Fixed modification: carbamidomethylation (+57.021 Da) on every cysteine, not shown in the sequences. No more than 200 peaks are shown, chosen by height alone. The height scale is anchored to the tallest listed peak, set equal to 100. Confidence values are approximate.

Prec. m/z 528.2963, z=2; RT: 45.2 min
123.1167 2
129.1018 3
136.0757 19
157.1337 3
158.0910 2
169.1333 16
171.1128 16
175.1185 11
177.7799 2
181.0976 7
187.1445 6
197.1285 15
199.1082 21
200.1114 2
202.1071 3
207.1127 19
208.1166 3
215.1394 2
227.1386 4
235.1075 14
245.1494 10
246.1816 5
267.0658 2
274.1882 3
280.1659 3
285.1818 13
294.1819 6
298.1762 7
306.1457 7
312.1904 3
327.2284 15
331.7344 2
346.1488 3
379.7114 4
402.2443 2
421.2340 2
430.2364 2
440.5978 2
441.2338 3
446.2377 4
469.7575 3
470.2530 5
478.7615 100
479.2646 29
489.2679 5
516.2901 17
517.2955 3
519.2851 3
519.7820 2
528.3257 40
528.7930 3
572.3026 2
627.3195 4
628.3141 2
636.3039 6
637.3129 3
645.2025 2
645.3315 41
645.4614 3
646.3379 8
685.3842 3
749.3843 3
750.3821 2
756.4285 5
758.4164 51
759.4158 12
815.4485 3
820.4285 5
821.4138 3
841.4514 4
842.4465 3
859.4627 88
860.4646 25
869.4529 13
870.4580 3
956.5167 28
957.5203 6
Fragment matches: y1 +R (175.12) | y2 +V (274.19) | y3 +Q (402.24) | y4 +N (516.29) | y5 +E (645.33) | y6 +L (758.42) | y6^2 (379.71) | y7 +T (859.46) | y7^2 (430.24) | y8 +P (956.52) | y8^2 (478.76) | b2 +VP (197.13) | b3 +T (298.18) | y1-NH3 (158.09) | y5-H2O (627.32) | y7-H2O (841.45) | y7-H2O^2 (421.23) | y8-H2O^2 (469.76) | y8-NH3^2 (470.25) | b3-H2O (280.17) | a2 (169.13) | prec-H2O^2 (519.29) | internal PT-CO (171.11) | internal PT-H2O (181.10) | internal TL-CO (187.14) | internal PT (199.11) | internal TL (215.14) | internal PTL-H2O (294.18) | internal PTL (312.19) | internal PTLE (441.23) | internal PT 13C (200.11) | y8^2 13C (479.26) | y4 13C (517.30) | prec-H2O^2 13C (519.78) | y5 13C (646.34) | y6 13C (759.42) | y7 13C (860.46) | y8 13C (957.52)
Candidate sequences:
1. VPTLENQVR	confident
PTMs: none | Elemental formula: C45H78N14O15 | Theoretical neutral mass: 1054.5771 Da | Matched intensity: 70% | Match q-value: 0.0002 | Observed mass: 1054.578 Da

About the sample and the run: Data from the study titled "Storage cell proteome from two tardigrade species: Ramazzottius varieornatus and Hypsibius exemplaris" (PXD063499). Species listed for the study: Ramazzottius varieornatus and Hypsibius exemplaris. The sample: material: storage cells; treatment: starved 48 h. The sample was digested using trypsin. Instrument: Orbitrap Exploris 480 (fragmentation by HCD).